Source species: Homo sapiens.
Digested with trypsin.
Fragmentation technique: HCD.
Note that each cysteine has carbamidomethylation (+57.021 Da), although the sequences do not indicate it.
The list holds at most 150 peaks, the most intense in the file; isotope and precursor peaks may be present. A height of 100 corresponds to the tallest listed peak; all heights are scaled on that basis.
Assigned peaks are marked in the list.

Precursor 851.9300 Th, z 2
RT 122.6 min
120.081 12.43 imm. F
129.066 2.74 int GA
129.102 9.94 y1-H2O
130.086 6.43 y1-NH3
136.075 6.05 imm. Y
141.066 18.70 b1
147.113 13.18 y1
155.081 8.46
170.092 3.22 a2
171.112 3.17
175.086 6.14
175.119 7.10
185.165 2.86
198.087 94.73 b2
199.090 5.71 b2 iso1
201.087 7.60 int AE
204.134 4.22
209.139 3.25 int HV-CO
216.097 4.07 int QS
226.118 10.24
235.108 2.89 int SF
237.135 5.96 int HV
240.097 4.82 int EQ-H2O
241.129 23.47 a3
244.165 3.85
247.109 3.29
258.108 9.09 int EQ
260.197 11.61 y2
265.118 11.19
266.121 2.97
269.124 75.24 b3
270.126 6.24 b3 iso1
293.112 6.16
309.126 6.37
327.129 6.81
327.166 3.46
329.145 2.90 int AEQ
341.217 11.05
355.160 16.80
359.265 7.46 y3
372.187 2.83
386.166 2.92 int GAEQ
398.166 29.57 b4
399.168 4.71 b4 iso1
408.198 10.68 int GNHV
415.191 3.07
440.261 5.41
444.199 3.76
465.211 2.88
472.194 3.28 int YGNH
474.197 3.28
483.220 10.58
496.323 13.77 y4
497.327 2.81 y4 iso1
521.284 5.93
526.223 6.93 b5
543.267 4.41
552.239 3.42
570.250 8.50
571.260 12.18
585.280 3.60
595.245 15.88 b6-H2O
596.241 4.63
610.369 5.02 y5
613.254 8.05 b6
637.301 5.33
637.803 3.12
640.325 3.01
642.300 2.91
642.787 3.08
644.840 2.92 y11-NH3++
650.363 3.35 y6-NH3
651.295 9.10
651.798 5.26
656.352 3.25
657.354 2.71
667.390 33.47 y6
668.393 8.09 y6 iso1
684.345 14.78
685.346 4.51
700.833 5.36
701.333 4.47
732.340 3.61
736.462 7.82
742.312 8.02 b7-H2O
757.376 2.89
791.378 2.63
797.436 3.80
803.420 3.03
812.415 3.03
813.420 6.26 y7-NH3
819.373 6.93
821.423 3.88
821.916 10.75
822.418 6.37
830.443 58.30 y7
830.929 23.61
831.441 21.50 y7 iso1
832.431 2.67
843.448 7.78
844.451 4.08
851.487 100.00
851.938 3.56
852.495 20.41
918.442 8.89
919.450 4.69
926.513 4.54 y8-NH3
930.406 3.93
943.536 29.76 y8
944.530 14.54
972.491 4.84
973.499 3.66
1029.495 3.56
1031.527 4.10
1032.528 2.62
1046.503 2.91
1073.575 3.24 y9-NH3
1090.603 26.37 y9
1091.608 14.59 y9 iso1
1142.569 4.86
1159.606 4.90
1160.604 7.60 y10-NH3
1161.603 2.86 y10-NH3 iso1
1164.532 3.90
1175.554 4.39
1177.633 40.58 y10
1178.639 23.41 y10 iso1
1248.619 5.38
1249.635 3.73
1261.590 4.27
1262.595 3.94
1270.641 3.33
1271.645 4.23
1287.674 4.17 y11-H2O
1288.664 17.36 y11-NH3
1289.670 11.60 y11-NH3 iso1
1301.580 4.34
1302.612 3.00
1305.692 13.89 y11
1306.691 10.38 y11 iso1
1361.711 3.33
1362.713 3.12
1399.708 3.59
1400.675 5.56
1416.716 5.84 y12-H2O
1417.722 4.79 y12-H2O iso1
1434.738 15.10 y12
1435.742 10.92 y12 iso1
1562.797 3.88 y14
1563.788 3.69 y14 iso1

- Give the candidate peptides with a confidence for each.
  1) [+43.0058]-PGAEQSFLYGNHVLK 99%

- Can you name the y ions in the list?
  y1, y2, y3, y4, y5, y6, y7, y8, y9, y10, y11, y12 and y14.

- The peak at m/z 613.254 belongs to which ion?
  At m/z 613.254 the ion is b6, which denotes the first 6 residues (PGAEQS), charge 1+.

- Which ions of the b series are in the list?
  b1, b2, b3, b4, b5 and b6.

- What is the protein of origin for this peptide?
  60S ribosome subunit biogenesis protein NIP7 homolog (NIP7, Q9Y221), residues 101 to 115.